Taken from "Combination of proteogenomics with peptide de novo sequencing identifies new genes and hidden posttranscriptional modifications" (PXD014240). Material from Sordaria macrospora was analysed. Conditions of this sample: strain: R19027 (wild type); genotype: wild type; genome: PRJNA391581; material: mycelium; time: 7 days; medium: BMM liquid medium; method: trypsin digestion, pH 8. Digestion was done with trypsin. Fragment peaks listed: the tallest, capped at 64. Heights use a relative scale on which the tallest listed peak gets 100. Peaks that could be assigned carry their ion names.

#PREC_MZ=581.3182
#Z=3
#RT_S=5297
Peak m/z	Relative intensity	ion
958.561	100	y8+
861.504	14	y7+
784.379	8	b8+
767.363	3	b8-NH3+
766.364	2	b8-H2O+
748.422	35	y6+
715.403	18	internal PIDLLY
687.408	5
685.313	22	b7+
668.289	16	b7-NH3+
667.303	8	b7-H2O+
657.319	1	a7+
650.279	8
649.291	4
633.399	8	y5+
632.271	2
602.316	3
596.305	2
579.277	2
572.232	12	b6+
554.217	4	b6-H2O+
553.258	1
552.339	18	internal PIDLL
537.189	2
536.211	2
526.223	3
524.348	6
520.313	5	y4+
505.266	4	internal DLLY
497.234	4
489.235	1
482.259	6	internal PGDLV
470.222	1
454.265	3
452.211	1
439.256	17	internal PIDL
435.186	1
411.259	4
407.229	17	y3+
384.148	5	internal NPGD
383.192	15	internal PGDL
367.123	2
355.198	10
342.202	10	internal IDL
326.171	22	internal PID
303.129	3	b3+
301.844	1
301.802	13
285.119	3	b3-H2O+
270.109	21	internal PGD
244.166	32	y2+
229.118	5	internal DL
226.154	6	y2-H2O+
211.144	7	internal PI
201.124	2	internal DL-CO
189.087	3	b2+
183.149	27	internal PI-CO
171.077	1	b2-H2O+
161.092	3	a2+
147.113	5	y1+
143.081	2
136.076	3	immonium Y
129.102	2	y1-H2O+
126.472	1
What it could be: {"STNPGDLVPIDLLYPK": "confident"}
PTMs: none
Elemental formula: C80H128N18O25
Bonds covered: 12 of 15
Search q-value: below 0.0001
From protein: GA4 desaturase (SMACR_01528, A0A8S8ZZE0)
Species: Sordaria macrospora
Order taken from the database: S1-T2, P4-D6